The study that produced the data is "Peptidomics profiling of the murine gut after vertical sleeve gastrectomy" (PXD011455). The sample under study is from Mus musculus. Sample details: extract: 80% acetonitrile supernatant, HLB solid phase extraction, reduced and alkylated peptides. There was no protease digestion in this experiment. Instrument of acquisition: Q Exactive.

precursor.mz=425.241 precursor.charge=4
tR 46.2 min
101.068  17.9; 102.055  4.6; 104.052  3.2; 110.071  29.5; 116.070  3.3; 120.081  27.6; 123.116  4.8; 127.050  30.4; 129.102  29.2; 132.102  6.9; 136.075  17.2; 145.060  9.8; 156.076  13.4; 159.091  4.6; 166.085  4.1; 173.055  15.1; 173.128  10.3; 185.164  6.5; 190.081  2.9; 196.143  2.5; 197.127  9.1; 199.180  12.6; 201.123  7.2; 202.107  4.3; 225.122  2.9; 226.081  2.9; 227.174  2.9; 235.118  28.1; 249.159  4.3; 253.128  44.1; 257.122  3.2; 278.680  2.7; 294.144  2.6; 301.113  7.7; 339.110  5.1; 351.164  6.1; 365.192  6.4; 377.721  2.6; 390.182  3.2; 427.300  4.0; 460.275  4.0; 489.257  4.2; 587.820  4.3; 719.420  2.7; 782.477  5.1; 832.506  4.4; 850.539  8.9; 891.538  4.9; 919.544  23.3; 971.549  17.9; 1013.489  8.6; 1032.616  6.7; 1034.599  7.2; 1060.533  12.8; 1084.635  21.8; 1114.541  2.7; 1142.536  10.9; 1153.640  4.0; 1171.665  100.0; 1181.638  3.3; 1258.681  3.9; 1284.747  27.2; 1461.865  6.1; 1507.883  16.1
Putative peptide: GDQLLSLNRIVVHPH
Match confidence: high, 99%
Matched intensity: 51%
Bonds covered: 9 of 14
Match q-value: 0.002
Organism: Mus musculus
Observed mass: 1696.935 Da
Order not fixed by the main ion series: G1-D2, N8-V11, V12-H13
What each peak is:
156.076  y1
253.128  y2
489.257  y4
971.549  y8
1084.635  y9
1171.665  y10
1284.747  y11
173.055  b2
301.113  b3
235.118  y2-H2O
1507.883  y13-H2O
145.060  a2
173.128  internal LS-CO
199.180  internal LL-CO
201.123  internal LS
227.174  internal LL
110.071  imm H